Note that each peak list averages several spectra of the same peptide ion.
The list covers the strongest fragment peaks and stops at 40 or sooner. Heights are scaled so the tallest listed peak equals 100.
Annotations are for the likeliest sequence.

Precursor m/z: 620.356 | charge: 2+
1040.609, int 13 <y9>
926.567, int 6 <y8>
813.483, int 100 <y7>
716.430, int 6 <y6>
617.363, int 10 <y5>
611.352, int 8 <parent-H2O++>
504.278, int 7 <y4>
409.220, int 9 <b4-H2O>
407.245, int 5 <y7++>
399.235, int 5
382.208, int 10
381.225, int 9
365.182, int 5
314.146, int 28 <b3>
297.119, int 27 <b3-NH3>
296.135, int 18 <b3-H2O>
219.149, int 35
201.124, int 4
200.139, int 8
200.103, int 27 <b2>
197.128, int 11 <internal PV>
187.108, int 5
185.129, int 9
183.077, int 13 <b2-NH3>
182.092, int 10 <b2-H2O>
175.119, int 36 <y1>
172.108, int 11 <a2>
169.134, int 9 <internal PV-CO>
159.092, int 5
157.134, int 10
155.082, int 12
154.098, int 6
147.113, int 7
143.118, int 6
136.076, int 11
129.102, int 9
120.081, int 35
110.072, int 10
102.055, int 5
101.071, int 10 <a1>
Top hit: QANIPVITLDR (confidence 99%)
Formula: C54H94N16O17
Matched intensity: 64%
Cleavages seen: 7 of 10
Species: Escherichia coli
Residues the ladder does not order: Q1-A2, T8-D10

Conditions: Taxonomy: Escherichia coli. Fragmentation: HCD.